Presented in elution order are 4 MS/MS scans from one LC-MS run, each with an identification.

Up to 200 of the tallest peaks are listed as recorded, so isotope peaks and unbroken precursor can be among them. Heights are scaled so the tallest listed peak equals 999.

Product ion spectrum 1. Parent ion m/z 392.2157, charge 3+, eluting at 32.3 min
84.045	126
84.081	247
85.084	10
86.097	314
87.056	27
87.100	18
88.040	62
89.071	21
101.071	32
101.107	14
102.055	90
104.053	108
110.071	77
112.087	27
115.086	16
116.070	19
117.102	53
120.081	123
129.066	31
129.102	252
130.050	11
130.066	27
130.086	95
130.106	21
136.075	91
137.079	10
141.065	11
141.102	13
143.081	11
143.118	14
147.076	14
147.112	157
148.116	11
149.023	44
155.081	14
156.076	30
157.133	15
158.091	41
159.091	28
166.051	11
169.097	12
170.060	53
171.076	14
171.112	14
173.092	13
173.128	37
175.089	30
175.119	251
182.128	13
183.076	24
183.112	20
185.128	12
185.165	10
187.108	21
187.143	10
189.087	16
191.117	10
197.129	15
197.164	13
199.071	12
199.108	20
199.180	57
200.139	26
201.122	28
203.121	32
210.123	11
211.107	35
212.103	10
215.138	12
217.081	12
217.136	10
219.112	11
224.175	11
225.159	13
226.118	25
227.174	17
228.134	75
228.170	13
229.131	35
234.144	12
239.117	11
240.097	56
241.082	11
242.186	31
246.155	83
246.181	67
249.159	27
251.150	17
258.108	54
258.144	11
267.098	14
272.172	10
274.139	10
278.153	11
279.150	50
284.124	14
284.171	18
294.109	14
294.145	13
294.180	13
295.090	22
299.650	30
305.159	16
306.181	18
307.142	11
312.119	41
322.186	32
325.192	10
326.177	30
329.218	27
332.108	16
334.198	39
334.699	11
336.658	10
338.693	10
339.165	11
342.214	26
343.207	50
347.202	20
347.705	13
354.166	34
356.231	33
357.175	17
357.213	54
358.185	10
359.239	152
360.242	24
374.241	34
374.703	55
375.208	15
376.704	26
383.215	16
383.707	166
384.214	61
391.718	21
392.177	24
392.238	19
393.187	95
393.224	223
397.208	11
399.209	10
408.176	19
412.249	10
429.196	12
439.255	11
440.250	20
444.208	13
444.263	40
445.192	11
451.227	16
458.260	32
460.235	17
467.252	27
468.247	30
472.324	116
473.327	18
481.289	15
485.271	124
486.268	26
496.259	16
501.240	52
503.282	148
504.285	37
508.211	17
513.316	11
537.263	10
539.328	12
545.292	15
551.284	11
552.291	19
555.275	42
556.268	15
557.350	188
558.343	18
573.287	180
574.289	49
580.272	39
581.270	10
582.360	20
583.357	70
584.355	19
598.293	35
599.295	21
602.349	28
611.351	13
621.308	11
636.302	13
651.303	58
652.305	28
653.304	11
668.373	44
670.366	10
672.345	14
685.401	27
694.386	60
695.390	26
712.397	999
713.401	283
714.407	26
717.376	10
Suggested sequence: KLSEDVEQVK
Conf.: 0.99
Species: Mus musculus
Cleavage: one end was not made by the enzyme
What each peak is: 147.11 (y1), 246.18 (y2), 374.24 (y3), 503.28 (y4), 602.35 (y5), 717.38 (y6), 242.19 (b2), 329.22 (b3), 458.26 (b4), 573.29 (b5), 129.10 (y1-18), 130.09 (y1-17), 228.17 (y2-18), 356.23 (y3-18), 357.21 (y3-17), 485.27 (y4-18), 224.18 (b2-18), 225.16 (b2-17), 440.25 (b4-18), 555.28 (b5-18), 101.11 (a1), 545.29 (a5), 84.05 (E-18 immonium), 84.08 (K-17 immonium), 86.10 (L/I immonium), 88.04 (D immonium), 101.07 (Q immonium), 102.06 (E immonium), 85.08 (K-17 immonium isotope), 87.10 (L/I immonium isotope), 148.12 (y1 isotope), 504.29 (y4 isotope), 574.29 (b5 isotope)

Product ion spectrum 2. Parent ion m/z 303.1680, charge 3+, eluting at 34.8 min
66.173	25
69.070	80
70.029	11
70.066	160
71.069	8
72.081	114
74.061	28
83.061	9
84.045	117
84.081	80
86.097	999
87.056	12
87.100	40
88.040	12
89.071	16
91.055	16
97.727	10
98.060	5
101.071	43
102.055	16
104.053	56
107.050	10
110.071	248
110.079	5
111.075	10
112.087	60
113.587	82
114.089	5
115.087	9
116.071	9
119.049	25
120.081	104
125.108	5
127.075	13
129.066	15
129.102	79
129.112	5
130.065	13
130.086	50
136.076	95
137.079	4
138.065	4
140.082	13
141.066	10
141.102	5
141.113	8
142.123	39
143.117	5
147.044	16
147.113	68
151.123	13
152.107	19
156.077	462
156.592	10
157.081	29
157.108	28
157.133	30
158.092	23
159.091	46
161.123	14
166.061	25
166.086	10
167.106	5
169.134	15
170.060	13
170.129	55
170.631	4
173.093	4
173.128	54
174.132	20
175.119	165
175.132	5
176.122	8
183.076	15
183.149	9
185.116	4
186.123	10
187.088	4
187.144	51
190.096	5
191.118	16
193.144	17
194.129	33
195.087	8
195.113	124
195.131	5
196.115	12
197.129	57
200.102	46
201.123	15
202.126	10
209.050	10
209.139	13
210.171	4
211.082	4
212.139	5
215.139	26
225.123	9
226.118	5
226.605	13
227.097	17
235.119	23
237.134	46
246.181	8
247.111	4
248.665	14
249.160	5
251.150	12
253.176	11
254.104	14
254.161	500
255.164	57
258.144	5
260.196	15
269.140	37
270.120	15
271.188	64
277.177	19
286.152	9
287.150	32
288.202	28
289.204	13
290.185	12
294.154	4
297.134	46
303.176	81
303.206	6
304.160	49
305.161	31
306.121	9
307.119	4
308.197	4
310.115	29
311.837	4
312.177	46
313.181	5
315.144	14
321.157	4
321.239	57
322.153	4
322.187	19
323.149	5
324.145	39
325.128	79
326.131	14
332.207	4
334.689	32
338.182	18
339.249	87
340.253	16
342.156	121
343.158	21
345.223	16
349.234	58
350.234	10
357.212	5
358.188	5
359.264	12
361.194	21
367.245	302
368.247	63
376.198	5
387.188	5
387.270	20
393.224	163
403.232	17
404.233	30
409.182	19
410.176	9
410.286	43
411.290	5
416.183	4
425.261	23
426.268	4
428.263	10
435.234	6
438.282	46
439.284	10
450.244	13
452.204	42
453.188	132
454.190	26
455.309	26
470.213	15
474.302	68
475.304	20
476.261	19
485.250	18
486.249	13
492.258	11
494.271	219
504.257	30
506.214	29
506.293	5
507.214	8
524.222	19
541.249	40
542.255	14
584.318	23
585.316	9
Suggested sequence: RPIAQWH
Conf.: 0.98
Cleavage: one end was not made by the enzyme
What each peak is: 156.08 (y1), 342.16 (y2), 470.21 (y3), 541.25 (y4), 376.20 (y6^2+), 254.16 (b2), 367.25 (b3), 438.28 (b4), 138.07 (y1-18), 324.15 (y2-18), 452.20 (y3-18), 453.19 (y3-17), 227.10 (y3-17^2+), 524.22 (y4-17), 237.13 (b2-17), 349.23 (b3-18), 175.12 (b3-18^2+), 129.11 (a1), 339.25 (a3), 410.29 (a4), 200.10 (internal AQ), 287.15 (internal QW-28), 315.14 (internal QW), 70.07 (P immonium), 84.05 (Q-17 immonium), 86.10 (L/I immonium), 101.07 (Q immonium), 110.07 (H immonium), 112.09 (R-17 immonium), 159.09 (W immonium), 71.07 (P immonium isotope), 87.10 (L/I immonium isotope), 111.08 (H immonium isotope), 157.08 (y1 isotope), 255.16 (b2 isotope), 340.25 (a3 isotope), 343.16 (y2 isotope), 350.23 (b3-18 isotope), 368.25 (b3 isotope), 411.29 (a4 isotope), 439.28 (b4 isotope), 454.19 (y3-17 isotope), 542.26 (y4 isotope)

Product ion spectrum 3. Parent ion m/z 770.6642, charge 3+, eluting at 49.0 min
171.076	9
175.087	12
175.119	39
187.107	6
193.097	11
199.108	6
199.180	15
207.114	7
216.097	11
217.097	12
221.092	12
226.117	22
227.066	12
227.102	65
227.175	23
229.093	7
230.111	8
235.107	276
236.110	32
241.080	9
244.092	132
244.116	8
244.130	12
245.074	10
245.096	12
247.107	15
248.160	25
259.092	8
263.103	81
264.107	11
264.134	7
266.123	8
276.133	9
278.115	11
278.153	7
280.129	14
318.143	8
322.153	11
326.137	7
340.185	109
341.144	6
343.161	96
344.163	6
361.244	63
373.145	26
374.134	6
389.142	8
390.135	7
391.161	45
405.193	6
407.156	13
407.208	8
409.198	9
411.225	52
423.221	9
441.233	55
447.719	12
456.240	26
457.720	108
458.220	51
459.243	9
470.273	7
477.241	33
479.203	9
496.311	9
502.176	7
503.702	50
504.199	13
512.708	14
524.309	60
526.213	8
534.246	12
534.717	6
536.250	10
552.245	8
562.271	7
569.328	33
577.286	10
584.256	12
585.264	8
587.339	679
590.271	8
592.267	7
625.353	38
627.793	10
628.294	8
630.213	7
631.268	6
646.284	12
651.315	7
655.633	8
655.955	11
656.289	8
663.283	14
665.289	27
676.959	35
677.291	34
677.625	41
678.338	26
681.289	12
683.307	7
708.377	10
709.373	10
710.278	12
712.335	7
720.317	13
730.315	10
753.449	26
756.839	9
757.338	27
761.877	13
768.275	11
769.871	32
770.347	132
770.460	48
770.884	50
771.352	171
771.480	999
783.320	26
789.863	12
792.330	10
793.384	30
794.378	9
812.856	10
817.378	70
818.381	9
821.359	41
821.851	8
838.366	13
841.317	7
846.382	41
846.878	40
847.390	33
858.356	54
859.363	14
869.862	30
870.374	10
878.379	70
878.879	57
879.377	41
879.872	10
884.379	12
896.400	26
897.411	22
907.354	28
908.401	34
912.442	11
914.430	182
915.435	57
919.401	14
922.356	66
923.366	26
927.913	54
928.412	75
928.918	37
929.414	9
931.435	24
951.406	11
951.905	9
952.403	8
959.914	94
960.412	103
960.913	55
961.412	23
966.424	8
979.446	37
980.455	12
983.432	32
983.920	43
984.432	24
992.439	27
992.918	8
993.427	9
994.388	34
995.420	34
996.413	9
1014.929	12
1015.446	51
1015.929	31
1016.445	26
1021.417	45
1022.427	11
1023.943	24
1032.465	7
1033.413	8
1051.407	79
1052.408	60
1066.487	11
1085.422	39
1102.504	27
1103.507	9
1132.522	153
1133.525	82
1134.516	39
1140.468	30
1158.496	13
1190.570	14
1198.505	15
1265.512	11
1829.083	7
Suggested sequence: DFQYNEEEM(+15.99)KADKEEMTR isolated at M+1
Conf.: 0.99
Species: Mus musculus
What each peak is: 175.12 (y1), 407.21 (y3), 536.25 (y4), 665.29 (y5), 793.38 (y6), 908.40 (y7), 979.45 (y8), 627.79 (y10^2+), 756.84 (y12^2+), 821.36 (y13^2+), 878.38 (y14^2+), 959.91 (y15^2+), 1023.94 (y16^2+), 263.10 (b2), 391.16 (b3), 683.31 (y11-18^2+), 846.38 (y14-64^2+), 869.86 (y14-17^2+), 927.91 (y15-64^2+), 951.41 (y15-17^2+), 1014.93 (y16-18^2+), 373.15 (b3-18), 374.13 (b3-17), 235.11 (a2), 389.14 (internal YNE-18), 390.14 (internal EEM), 407.16 (internal YNE), 502.18 (internal NEEE), 236.11 (a2 isotope), 264.11 (b2 isotope), 628.29 (y10^2+ isotope), 757.34 (y12^2+ isotope), 846.88 (y14-64^2+ isotope), 878.88 (y14^2+ isotope), 879.38 (y14^2+ 2nd isotope), 879.87 (y14^2+ 3rd isotope), 928.41 (y15-64^2+ isotope), 928.92 (y15-64^2+ 2nd isotope), 929.41 (y15-64^2+ 3rd isotope), 951.91 (y15-17^2+ isotope), 952.40 (y15-17^2+ 2nd isotope), 960.41 (y15^2+ isotope), 960.91 (y15^2+ 2nd isotope), 961.41 (y15^2+ 3rd isotope), 980.46 (y8 isotope)

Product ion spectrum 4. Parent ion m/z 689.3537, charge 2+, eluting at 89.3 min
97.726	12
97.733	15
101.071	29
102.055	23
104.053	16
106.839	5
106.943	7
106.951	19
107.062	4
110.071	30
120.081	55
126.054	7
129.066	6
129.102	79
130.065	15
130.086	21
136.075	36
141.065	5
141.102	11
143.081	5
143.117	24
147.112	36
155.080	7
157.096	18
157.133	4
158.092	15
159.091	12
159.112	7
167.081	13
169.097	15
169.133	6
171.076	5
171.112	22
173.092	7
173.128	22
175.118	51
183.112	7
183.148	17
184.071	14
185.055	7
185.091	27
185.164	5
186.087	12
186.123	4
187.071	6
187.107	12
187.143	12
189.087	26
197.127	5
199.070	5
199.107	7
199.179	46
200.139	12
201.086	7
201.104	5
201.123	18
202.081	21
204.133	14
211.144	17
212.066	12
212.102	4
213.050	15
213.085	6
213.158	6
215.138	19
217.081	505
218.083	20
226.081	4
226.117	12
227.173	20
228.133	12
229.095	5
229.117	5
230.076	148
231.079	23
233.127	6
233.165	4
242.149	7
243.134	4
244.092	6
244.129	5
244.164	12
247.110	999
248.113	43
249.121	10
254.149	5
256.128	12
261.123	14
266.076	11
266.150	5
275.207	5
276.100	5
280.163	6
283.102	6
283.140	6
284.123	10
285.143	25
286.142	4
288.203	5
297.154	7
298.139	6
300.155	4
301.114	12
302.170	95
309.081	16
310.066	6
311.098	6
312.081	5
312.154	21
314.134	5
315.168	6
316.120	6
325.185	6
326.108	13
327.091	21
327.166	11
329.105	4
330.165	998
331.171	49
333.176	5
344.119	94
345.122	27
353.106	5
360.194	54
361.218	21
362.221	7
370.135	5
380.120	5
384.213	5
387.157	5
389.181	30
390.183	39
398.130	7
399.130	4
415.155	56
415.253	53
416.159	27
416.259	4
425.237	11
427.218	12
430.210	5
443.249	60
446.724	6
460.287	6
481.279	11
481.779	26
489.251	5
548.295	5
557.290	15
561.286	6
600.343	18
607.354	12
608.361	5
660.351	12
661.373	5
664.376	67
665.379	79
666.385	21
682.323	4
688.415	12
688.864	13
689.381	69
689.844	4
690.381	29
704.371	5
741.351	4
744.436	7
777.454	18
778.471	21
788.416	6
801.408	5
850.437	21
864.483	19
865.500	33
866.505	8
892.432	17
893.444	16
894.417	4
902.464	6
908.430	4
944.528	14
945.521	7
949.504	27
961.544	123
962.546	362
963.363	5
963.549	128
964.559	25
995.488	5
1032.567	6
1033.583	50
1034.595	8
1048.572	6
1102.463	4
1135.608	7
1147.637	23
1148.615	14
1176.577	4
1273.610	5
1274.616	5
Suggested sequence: NDNAPSIGFVSVR isolated at M+2
Conf.: 0.90
Species: Mus musculus
What each peak is: 175.12 (y1), 361.22 (y3), 460.29 (y4), 607.35 (y5), 664.38 (y6), 777.45 (y7), 864.48 (y8), 961.54 (y9), 481.28 (y9^2+), 230.08 (b2), 344.12 (b3), 415.16 (b4), 158.09 (y1-17), 212.07 (b2-18), 213.05 (b2-17), 326.11 (b3-18), 327.09 (b3-17), 398.13 (b4-17), 202.08 (a2), 316.12 (a3), 120.08 (F immonium), 231.08 (b2 isotope), 345.12 (b3 isotope), 362.22 (y3 isotope), 416.16 (b4 isotope), 481.78 (y9^2+ isotope), 608.36 (y5 isotope), 665.38 (y6 isotope), 666.39 (y6 2nd isotope), 962.55 (y9 isotope), 963.55 (y9 2nd isotope), 964.56 (y9 3rd isotope)

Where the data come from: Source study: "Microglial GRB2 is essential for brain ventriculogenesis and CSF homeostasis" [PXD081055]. The sample analysed here came from Mus musculus. Experimental condition: material: whole brain; genotype: wild type (Grb2 fl/fl control). Proteins were digested with trypsin. Recorded with HCD fragmentation (instrument: Q Exactive Plus).